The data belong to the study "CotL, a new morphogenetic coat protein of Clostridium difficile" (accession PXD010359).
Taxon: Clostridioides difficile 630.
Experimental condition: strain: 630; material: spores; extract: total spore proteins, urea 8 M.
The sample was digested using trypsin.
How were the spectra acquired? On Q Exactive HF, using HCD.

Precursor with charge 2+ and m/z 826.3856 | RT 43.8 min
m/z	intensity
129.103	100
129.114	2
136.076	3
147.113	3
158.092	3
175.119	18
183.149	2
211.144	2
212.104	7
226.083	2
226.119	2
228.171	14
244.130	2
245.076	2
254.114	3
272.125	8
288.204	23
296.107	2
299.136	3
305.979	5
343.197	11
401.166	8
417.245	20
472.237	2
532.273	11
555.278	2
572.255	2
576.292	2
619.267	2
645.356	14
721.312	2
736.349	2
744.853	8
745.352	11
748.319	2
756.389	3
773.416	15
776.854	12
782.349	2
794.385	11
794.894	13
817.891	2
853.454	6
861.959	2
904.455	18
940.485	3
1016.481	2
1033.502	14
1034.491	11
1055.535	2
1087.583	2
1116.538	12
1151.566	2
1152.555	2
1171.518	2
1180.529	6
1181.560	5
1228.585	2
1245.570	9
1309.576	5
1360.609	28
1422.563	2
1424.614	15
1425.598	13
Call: VKDEM(+15.99)EMQLDELR
How sure: confident
Formula: C67H114N18O26S2 | Calculated mass: 1650.7593 Da | Bond coverage: 12 of 12 | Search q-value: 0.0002 | Protein's organism: Clostridioides difficile | Measured neutral mass: 1650.757 Da | Order not fixed by the main ion series: none
What each peak is: 129.11 (imm R), 158.09 (y1-NH3), 175.12 (y1), 211.14 (b2-NH3), 228.17 (b2), 244.13 (internal KD), 245.08 (internal DE), 288.20 (y2), 343.20 (b3), 417.25 (y3), 472.24 (b4), 532.27 (y4), 555.28 (b5-CH4SO), 645.36 (y5), 744.85 (y12-CH4SO 2+), 745.35 (y12-CH4SO 2+ isotope), 748.32 (b6), 756.39 (y6-NH3), 773.42 (y6), 776.85 (y12 2+), 794.39 (parent-CH4SO 2+), 904.46 (y7), 1016.48 (y8-NH3), 1033.50 (y8), 1116.54 (y9-CH4SO), 1180.53 (y9), 1245.57 (y10-CH4SO), 1309.58 (y10), 1360.61 (y11-CH4SO), 1424.61 (y11)